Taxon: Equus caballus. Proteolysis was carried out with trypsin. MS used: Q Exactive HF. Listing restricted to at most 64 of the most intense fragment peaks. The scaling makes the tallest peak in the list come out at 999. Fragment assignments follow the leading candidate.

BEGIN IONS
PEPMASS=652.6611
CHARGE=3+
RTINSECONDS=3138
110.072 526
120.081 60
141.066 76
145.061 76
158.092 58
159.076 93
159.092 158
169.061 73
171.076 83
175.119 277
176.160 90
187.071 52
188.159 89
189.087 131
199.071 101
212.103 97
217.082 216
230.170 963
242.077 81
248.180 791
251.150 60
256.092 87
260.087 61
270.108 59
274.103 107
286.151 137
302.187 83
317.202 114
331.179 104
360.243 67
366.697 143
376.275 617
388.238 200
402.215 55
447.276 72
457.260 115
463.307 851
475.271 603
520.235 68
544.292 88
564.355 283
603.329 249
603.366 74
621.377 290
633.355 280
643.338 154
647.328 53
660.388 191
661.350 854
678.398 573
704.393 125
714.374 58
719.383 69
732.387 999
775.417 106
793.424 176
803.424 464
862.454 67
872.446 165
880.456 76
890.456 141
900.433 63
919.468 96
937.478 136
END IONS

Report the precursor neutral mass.
1954.961 Da, where the mass equals 3 times (m/z − 1.00728).

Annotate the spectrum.
732.39 b(5); 230.17 intact tag; 661.35 b(4); 463.31 y(2); 376.28 y(1); 475.27 b(3); 678.40 y(5); 803.42 b(6); 621.38 y(4); 564.36 y(3); 633.36 a(4); 217.08 int(SE); 388.24 b(2); 660.39 y(5)-H2O; 793.42 y(6); 872.45 b(7)-H2O; 159.09 immonium W; 643.34 b(4)-H2O; 890.46 b(7); 937.48 y(8); 189.09 int(TS); 704.39 a(5); 457.26 b(3)-H2O; 317.20 b(1); 274.10 int(SEG); 775.42 y(6)-H2O; 199.07 int(SE-H2O); 919.47 y(8)-H2O; 159.08 int(AS); 256.09 int(SEG-H2O); 171.08 int(TS-H2O); 302.19 y(4)-H2O^2; 242.08 int(GSD-H2O); 145.06 int(GS); 880.46 y(7); 141.07 int(AS-H2O); 603.37 y(4)-H2O; 169.06 int(EG-H2O); 447.28 a(3); 360.24 a(2); 862.45 y(7)-H2O; 260.09 int(GSD); 714.37 b(5)-H2O; 187.07 int(EG)

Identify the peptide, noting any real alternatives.
- (+229.16)-SASWAASEGSDGGTSK(+229.16) [99%]

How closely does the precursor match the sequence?
Taking 652.6619 as the calculated m/z, the error equals -1.2 ppm.